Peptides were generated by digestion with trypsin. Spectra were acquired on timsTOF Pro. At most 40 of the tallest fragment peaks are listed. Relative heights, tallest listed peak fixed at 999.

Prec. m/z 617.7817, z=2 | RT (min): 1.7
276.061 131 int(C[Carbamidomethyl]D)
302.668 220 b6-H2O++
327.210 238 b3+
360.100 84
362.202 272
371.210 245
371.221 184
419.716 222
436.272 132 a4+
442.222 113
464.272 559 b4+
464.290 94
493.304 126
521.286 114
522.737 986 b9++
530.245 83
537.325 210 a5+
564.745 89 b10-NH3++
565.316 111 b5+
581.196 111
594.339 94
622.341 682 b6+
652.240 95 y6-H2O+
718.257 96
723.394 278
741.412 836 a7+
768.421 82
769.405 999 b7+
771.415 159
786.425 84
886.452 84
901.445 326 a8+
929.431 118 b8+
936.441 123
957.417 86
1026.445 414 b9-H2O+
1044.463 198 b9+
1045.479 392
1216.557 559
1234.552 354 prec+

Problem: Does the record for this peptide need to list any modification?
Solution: Yes, carbamidomethylation on C8.

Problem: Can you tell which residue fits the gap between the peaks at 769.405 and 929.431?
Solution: The distance between the peaks is 160.026, which fits the residue mass of cysteine (C) with carbamidomethylation, 160.031.

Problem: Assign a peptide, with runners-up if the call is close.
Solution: RVAHTGFC[Carbamidomethyl]DTA (confidence 99%)